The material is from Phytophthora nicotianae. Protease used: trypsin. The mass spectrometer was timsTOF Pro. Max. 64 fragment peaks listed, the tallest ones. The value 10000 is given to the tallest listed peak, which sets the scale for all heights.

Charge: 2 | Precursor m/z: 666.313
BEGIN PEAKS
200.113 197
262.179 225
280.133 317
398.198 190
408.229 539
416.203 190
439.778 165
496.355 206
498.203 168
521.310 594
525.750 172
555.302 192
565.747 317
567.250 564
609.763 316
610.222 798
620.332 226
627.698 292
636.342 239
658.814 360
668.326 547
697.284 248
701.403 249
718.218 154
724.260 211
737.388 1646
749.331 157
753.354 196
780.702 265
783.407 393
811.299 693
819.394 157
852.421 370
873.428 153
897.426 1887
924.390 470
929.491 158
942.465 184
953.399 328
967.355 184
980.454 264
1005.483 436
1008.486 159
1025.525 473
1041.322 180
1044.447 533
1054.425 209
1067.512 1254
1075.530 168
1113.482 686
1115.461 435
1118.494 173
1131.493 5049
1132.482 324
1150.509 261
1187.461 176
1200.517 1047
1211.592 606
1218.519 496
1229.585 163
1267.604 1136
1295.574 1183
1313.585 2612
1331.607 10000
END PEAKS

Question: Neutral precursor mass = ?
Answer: 1330.611 Da, obtained as 2 × (m/z − 1.00728).

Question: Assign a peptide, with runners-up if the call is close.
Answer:
- LSSM(ox)C(cam)TDIFNK (prob. 90%)

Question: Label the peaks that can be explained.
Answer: {"y3": 408.229, "y4": 521.310, "y10++": 609.763, "y5": 636.342, "y6": 737.388, "b7": 811.299, "y7": 897.426, "b8": 924.390, "y8-CH4SO": 980.454, "y8": 1044.447, "y9-H2O": 1113.482, "y9": 1131.493, "y10-H2O": 1200.517, "y10": 1218.519, "precursor": 1331.607}

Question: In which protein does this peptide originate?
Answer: Major Facilitator Superfamily (MFS) (AM587_10001340, W2JDY4), residues 349 to 359 (not unique: other genes encoding it, 3).

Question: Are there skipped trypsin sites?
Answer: No missed cleavages.

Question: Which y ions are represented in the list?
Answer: y3, y4, y5, y6, y7, y8, y9 and y10.

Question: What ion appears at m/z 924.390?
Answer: m/z 924.390 = b8; the first 8 residues (LSSMCTDI), charge 1+.